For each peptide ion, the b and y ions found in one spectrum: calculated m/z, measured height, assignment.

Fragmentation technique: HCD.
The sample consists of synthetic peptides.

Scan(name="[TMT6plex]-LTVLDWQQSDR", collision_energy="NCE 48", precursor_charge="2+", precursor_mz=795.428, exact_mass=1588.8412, mz=[175.119,290.146,317.151,343.254,377.178,444.302,505.237,543.370,633.295,656.454,771.481,819.374,934.401], intensity=[1000,80,10,620,90,530,50,230,30,80,320,250,20], assignment=["y1","y2","y5++","b1","y3","b2","y4","b3","y5","b4","b5","y6","y7"])

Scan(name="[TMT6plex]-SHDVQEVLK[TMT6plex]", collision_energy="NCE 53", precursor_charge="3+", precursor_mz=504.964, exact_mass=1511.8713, mz=[227.634,285.148,317.202,334.682,376.276,398.711,454.261,489.360,569.288,588.428,668.357,717.471,796.415], intensity=[1000,1000,570,40,590,10,400,330,980,60,70,20,20], assignment=["b2++","b3++","b1","b4++","y1","b5++","b2","y2","b3","y3","b4","y4","b5"])

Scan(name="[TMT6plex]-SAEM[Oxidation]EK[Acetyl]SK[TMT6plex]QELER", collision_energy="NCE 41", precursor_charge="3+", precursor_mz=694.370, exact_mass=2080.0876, mz=[175.119,304.162,317.202,388.239,417.246,516.306,517.282,546.288,559.822,644.875,674.347,709.396,793.360,832.932,889.474,1031.605,1118.637,1417.785], intensity=[1000,90,310,300,310,160,480,90,90,200,120,150,30,20,30,40,90,30], assignment=["y1","y2","b1","b2","y3","y6++","b3","y4","y7++","y8++","y5","y9++","b5","b10++","b11++","y6","y7","y9"])

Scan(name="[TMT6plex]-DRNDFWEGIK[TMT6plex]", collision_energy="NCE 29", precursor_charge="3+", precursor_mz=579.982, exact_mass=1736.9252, mz=[365.688,376.276,439.222,532.262,546.381,596.783,625.294,675.424,1008.572], intensity=[1000,200,100,200,400,400,100,200,300], assignment=["b4++","y1","b5++","b6++","y3","b7++","b8++","y4","y6"])

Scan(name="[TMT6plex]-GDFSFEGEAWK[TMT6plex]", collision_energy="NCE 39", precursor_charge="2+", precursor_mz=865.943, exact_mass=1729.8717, mz=[287.192,376.276,402.219,549.287,562.355,633.392,636.319,762.435,783.387,819.456,912.430,948.499,969.452,1095.567,1098.494,1169.531,1182.599,1329.668,1355.611], intensity=[130,700,1000,210,370,310,280,60,180,230,220,90,110,60,280,160,60,70,40], assignment=["b1","y1","b2","b3","y2","y3","b4","y4","b5","y5","b6","y6","b7","y7","b8","b9","y8","y9","b10"])

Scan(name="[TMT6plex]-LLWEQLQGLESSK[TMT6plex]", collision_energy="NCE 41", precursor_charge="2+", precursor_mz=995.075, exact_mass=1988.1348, mz=[343.254,376.276,456.338,463.308,550.340,642.418,679.382,771.460,792.466,849.488,899.519,977.547,1012.603,1090.631,1140.661,1197.683,1218.689,1310.767,1347.732,1533.811], intensity=[1000,270,780,180,310,260,170,380,70,250,310,100,100,80,50,50,30,10,30,20], assignment=["b1","y1","b2","y2","y3","b3","y4","b4","y5","y6","b5","y7","b6","y8","b7","b8","y9","b9","y10","y11"])

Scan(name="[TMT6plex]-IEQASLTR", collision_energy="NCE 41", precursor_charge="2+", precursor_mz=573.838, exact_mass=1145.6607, mz=[175.119,276.167,343.254,389.251,472.297,476.283,547.320,600.355,671.393,675.378,758.425,804.421,871.509], intensity=[1000,130,370,60,480,110,140,590,560,340,810,490,180], assignment=["y1","y2","b1","y3","b2","y4","y5","b3","b4","y6","b5","y7","b6"])

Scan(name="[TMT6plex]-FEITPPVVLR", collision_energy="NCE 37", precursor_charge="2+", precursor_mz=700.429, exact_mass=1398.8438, mz=[175.119,288.203,377.239,387.271,486.340,506.281,583.393,619.365,680.445,720.413,781.493,817.466,894.577,914.518,1013.587,1023.620,1112.655,1225.739], intensity=[430,50,210,40,10,550,30,370,540,1000,330,30,410,20,300,450,160,130], assignment=["y1","y2","b1","y3","y4","b2","y5","b3","y6","b4","y7","b5","y8","b6","b7","y9","b8","b9"])

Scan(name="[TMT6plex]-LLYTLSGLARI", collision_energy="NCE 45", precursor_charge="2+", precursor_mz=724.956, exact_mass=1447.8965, mz=[288.203,343.254,359.240,456.338,472.324,616.378,619.402,720.449,729.462,830.509,833.533,920.565,977.587,993.573,1106.657], intensity=[90,1000,70,690,60,220,510,590,120,100,110,110,210,320,230], assignment=["y2","b1","y3","b2","y4","y6","b3","b4","y7","y8","b5","b6","b7","y9","y10"])

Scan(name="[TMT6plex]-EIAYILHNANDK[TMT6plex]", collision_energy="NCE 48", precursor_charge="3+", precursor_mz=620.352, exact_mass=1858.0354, mz=[359.213,376.276,472.297,491.303,543.334,605.346,676.383,706.397,790.426,819.481,932.565], intensity=[470,350,450,80,1000,70,80,630,60,180,40], assignment=["b1","y1","b2","y2","b3","y3","y4","b4","y5","b5","b6"])

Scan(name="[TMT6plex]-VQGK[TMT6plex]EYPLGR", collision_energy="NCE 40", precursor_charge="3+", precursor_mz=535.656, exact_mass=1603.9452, mz=[175.119,221.642,232.140,329.239,345.224,436.292,442.277,457.297,500.813,514.319,546.324,574.835,582.345,605.341,630.871,638.864,687.413,715.924,734.383,1000.619,1148.662,1276.721], intensity=[710,20,100,300,30,230,310,130,1000,60,40,130,680,370,180,260,110,210,100,10,50,80], assignment=["y1","y4++","y2","b1","y3","b4++","y4","b2","b5++","b3","y7++","y8++","b6++","y5","b7++","y9++","b8++","b9++","y6","b5","y8","y9"])

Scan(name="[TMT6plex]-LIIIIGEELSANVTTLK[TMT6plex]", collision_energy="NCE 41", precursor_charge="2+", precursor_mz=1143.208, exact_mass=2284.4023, mz=[343.254,376.276,456.338,489.360,569.422,590.407,682.506,691.455,790.524,795.591,852.612,904.567,975.604,981.655,1062.636,1110.697,1223.781], intensity=[1000,300,950,110,700,80,340,90,30,90,50,30,20,50,20,50,10], assignment=["b1","y1","b2","y2","b3","y3","b4","y4","y5","b5","b6","y6","y7","b7","y8","b8","b9"])